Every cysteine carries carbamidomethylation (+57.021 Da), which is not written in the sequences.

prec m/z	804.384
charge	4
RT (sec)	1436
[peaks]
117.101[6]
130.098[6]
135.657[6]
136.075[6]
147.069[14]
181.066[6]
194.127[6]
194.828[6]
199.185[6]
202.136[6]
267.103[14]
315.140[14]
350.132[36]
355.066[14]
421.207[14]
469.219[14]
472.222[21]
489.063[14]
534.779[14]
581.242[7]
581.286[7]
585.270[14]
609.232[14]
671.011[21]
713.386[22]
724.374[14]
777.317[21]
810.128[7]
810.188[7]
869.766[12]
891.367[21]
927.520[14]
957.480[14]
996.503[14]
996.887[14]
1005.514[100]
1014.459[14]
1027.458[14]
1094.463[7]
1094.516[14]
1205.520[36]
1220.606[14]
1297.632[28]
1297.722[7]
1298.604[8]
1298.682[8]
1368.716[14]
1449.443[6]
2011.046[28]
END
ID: YGEVCPANWQPGSETIKPGVDSAKEYFGK (confidence 0.90)
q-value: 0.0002
Annotation: immonium Y = 136.08, b3 = 350.13, int KEY = 421.21, int PANW = 469.22, a5 = 581.24, b5 = 609.23, y13^2 = 713.39, b7 = 777.32, b8 = 891.37, y19-H2O^2 = 996.50, y19^2 = 1005.51, y9-NH3 = 1027.46, b10 = 1205.52, y12 = 1297.63

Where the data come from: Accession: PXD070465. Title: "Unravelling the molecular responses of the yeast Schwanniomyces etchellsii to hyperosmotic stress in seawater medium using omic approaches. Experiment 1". Conditions of this sample: organism: Schwanniomyces etchellsii; strain: CECT 11406; material: yeast cells. Enzyme used for proteolysis: trypsin. These spectra were measured on TripleTOF 6600+.